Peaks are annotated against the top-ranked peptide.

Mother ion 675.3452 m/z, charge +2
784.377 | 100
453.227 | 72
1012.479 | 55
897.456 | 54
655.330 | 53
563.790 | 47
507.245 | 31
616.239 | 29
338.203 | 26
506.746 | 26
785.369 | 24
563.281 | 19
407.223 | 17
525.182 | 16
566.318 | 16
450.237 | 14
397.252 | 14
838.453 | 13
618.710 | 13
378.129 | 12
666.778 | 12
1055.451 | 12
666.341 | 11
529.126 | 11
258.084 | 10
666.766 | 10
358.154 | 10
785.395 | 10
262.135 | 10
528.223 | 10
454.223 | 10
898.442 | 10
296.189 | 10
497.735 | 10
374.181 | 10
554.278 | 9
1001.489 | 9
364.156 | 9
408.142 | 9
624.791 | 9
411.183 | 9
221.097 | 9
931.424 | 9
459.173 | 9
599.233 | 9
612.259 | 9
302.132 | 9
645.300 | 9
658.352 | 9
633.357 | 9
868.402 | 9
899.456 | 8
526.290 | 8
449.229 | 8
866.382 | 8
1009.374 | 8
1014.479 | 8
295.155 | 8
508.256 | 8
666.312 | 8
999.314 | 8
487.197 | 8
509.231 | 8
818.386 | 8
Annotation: y3 397.252; y4 526.290; y5 655.330; y6 784.377; y7 897.456; y7++ 449.229; y8 1012.479; y8++ 506.746; y9++ 563.281; b3 338.203; b4 453.227; b5 566.318; y8-H2O++ 497.735; y9-H2O++ 554.278; precursor-H2O++ 666.341; internal-DLE 358.154; internal-DLEE 487.197; internal-EEIH 509.231; y8++ isotope 507.245
Candidate peptides:
1) [Gln->pyro-Glu]-QILDLEEEIHK - firm, 99%
Mods: cyclisation to pyroglutamate on the N-terminus
Molecular formula: C60H96N14O21
Monoisotopic mass: 1348.6874 Da
Precursor error: -8.6 ppm
Backbone bonds with an ion: 7 of 10
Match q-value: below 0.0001
Neutral mass: 1348.676 Da

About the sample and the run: Sample details: organism: Macaca fascicularis; material: sperm. The sample was digested using trypsin. The spectra were recorded on timsTOF Pro.